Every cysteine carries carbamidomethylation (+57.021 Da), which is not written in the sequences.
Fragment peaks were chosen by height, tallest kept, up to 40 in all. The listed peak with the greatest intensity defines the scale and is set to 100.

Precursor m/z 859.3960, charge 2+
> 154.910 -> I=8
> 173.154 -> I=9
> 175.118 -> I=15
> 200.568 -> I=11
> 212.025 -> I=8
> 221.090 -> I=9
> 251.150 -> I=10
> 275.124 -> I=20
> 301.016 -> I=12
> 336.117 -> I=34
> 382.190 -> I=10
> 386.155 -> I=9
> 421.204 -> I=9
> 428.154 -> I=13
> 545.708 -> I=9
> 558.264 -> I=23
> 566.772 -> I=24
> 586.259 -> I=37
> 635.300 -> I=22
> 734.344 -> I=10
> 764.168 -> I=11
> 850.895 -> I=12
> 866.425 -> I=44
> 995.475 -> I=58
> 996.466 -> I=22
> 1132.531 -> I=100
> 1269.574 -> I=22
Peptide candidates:
#1 YGDIHHETEVQFSR (secure, 99%)
Formula: C75H108N22O25
Theoretical neutral mass: 1716.7856 Da
Cleavages seen: 7 of 13
Protein match: Glycine--tRNA ligase alpha subunit (glyQ, A0A0K2GF60)
Position in protein: 185-198
Measured neutral mass: 1716.777 Da
Order not fixed by the main ion series: Y1-G2, T8-S13
Fragment assignments: y1 at 175.12, y7 at 866.43, y8 at 995.48, y9 at 1132.53, y9²⁺ at 566.77, y10 at 1269.57, y10²⁺ at 635.30, b2 at 221.09, b3 at 336.12, b5 at 586.26, a5 at 558.26, internal IH at 251.15, internal HH at 275.12

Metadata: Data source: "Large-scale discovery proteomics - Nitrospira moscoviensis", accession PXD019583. The sample originates from Nitrospira moscoviensis. Recorded for this sample: run type: fraction series; strain: M-1; genome: NZ_CP011801.1; material: cells; medium: NOB mineral salts medium with nitrite; setting: membrane bioreactor, steady state; extract: soluble protein fraction, high pH reversed-phase fractionated; fraction: high pH fraction 8. Enzyme: trypsin. The instrument in this experiment was Q Exactive.